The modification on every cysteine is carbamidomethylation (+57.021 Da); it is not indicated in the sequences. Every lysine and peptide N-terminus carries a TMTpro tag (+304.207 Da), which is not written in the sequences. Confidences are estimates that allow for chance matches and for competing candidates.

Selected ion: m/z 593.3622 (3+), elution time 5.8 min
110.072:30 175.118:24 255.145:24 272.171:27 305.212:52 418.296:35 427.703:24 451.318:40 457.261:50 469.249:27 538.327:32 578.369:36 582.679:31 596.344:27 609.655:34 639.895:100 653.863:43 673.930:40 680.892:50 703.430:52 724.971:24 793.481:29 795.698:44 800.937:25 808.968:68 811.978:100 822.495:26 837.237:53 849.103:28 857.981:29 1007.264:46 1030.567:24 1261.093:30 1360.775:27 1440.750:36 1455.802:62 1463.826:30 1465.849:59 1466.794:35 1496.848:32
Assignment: IGLDLSNGKPR, probability 65%
What each peak is:
703.43	b4
305.21	intact tag
680.89	y10 2+
418.30	b1
538.33	y7 2+
793.48	b10-H2O 2+
272.17	y2
1360.78	y10
175.12	y1
255.15	y2-NH3

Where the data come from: The sample under study is from Homo sapiens. Recorded for this sample: run type: fraction series; material: spinal cord tissue; extract: high-pH reversed-phase peptide fraction; fraction: 28. Cleaved with trypsin. Instrument: Orbitrap Astral (fragmentation by HCD).